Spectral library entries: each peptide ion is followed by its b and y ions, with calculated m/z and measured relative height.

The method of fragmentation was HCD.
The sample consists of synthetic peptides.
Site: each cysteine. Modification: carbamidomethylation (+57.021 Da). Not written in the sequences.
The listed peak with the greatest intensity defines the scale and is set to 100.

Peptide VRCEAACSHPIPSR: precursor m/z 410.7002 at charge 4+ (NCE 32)
128.592 1 b2(2+)
175.119 9 y1
180.106 1 y3(2+)
208.607 2 b3(2+)
256.177 10 b2
262.151 2 y2
273.129 5 b4(2+)
285.174 3 y5(2+)
308.647 2 b5(2+)
342.171 10 y9(3+)
353.703 11 y6(2+)
359.204 31 y3
397.219 4 y7(2+)
416.207 9 b3
472.288 5 y4
477.235 15 y8(2+)
489.227 1 b13(3+)
512.753 21 y9(2+)
514.242 7 y13(3+)
536.227 1 b9(2+)
545.250 30 b4
548.272 6 y10(2+)
569.341 100 y5
616.287 12 b5
687.324 2 b6
706.399 6 y6
793.432 6 y7
847.355 1 b7
934.387 1 b8
953.462 1 y8

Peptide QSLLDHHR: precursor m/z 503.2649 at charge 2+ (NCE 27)
175.119 60 y1
216.098 19 b2
312.178 57 y2
329.182 35 b3
395.720 32 y6(2+)
439.236 15 y7(2+)
449.237 100 y3
564.264 94 y4
677.348 77 y5
790.432 62 y6
877.464 13 y7

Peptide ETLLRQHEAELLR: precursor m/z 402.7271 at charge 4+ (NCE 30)
175.119 96 y1
288.203 100 y2
384.548 5 y9(3+)
401.287 40 y3
422.242 20 y10(3+)
459.937 12 y11(3+)
493.619 4 y12(3+)
530.330 17 y4
576.318 12 y9(2+)
601.367 21 y5
632.860 13 y10(2+)
730.409 8 y6

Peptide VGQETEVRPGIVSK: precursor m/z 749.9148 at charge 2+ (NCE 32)
147.113 39 y1
157.097 14 b2
234.145 100 y2
285.156 41 b3
333.213 27 y3
414.198 14 b4
503.319 10 y5
515.246 13 b5
583.812 13 b11(2+)
600.372 37 y6
607.841 11 y11(2+)
671.870 27 y12(2+)
700.381 90 y13(2+)
756.473 48 y7
855.541 42 y8
899.458 46 b8
984.584 33 y9
1085.631 89 y10
1166.616 34 b11
1214.674 58 y11
1265.685 49 b12
1342.733 9 y12
1399.754 23 y13

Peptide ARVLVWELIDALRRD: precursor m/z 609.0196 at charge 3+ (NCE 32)
134.045 1 y1
228.146 8 b2
290.146 5 y2
315.688 100 y5(2+)
327.214 2 b3
363.227 3 b6(2+)
373.201 5 y6(2+)
427.748 8 b7(2+)
429.743 3 y7(2+)
440.298 4 b4
484.290 4 b8(2+)
486.285 34 y8(2+)
539.366 17 b5
550.807 4 y9(2+)
559.331 2 y4
630.368 7 y5
643.846 21 y10(2+)
693.380 17 y11(2+)
725.446 13 b6
745.395 5 y6
749.922 22 y12(2+)
768.456 3 b13(2+)
799.457 34 y13(2+)
854.488 34 b7
858.479 3 y7
967.572 15 b8
971.563 2 y8
1080.656 1 b9
1195.683 20 b10

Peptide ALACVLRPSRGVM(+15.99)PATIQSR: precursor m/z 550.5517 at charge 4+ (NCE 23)
185.128 12 b2
256.166 2 b3
262.151 1 y2
386.719 1 y7(2+)
390.210 1 y3
392.729 2 b7(2+)
416.196 1 b4
476.592 2 b13(3+)
503.294 1 y4
515.265 1 b5
524.619 1 y14(3+)
532.622 2 b15(3+)
562.314 2 y15(3+)
566.304 1 b16(3+)
595.337 2 y16(3+)
604.341 5 y5
648.680 12 y17(3+)
672.359 100 y18(3+)
708.375 3 y13(2+)
710.054 6 y19(3+)
714.384 2 b13(2+)
798.429 1 b15(2+)

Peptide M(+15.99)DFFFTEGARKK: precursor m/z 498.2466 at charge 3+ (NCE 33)
147.113 28 y1
263.070 48 b2
275.208 9 y2
280.187 23 y5(2+)
344.709 9 y6(2+)
395.233 47 y7(2+)
410.138 31 b3
431.309 3 y3
468.767 89 y8(2+)
502.346 10 y4
542.301 89 y9(2+)
557.206 10 b4
559.367 100 y5
615.835 39 y10(2+)
673.349 27 y11(2+)
688.410 68 y6
704.275 3 b5
789.458 72 y7
936.526 33 y8
1083.595 7 y9

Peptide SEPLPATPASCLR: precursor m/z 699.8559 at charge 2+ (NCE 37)
175.119 7 y1
217.082 27 b2
288.203 2 y2
314.135 20 b3
352.181 9 y6(2+)
402.705 5 y7(2+)
427.219 2 b4
448.234 2 y3
486.750 7 y9(2+)
524.271 1 b5
535.266 5 y4
543.292 1 y10(2+)
606.303 5 y5
703.356 56 y6
804.403 15 y7
875.440 11 y8
972.493 100 y9
1085.577 4 y10
1182.630 6 y11

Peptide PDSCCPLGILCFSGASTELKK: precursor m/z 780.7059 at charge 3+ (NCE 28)
147.113 33 y1
213.087 24 b2
275.208 13 y2
460.756 14 y9(2+)
534.290 23 y10(2+)
614.306 48 y11(2+)
620.180 37 b5
670.848 34 y12(2+)
705.414 18 y6
755.900 16 y14(2+)
830.317 33 b7
833.473 58 y8
860.969 40 y16(2+)
887.339 68 b8
920.505 100 y9
940.984 34 y17(2+)
1000.423 59 b9
1064.515 49 y19(2+)
1067.573 69 y10
1113.507 34 b10
1227.604 50 y11
1340.688 29 y12

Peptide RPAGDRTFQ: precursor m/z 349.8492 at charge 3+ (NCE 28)
147.076 24 y1
249.127 4 b5(2+)
254.161 54 b2
325.198 19 b3
327.178 100 b6(2+)
377.701 32 b7(2+)
382.220 12 b4
451.236 12 b8(2+)
497.247 41 b5
551.294 6 y4
754.395 6 b7

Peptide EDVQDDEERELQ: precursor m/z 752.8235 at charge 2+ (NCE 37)
147.076 47 y1
245.077 92 b2
260.160 8 y2
344.145 8 b3
472.204 1 b4
545.304 23 y4
674.347 35 y5
803.389 45 y6
918.416 60 y7
1033.443 100 y8
1116.444 9 b9
1161.502 40 y9
1245.487 8 b10
1260.570 10 y10
1358.571 3 b11